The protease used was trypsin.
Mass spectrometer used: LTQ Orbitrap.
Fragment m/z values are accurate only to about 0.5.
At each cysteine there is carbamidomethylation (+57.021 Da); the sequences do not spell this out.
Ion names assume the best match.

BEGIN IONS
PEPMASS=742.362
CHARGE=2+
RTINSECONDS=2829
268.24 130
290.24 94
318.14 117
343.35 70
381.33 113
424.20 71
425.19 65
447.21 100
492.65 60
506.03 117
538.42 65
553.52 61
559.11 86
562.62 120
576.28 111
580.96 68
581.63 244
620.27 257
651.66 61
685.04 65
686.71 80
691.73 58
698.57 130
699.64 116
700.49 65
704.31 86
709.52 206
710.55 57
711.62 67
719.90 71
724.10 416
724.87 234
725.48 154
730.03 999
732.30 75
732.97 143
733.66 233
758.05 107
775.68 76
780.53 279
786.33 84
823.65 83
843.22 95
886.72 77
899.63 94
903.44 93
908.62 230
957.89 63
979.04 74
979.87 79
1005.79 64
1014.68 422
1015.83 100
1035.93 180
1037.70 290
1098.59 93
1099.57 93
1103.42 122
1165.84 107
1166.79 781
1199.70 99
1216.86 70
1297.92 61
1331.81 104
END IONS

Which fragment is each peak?
268.24: y2
290.24: a2
318.14: b2
381.33: y3
447.21: b3
576.28: b4
704.31: b5
709.52: y6
710.55: y6 13C
733.66: precursor-18(2+)
780.53: y7
903.44: b7
908.62: y8
1037.70: y9
1103.42: b9
1166.79: y10
1199.70: b10-17
1331.81: b11

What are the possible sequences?
WMEEQAQSLIDK[Label:13C(6)] [99%]

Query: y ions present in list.
y2, y3, y6, y7, y8, y9 and y10.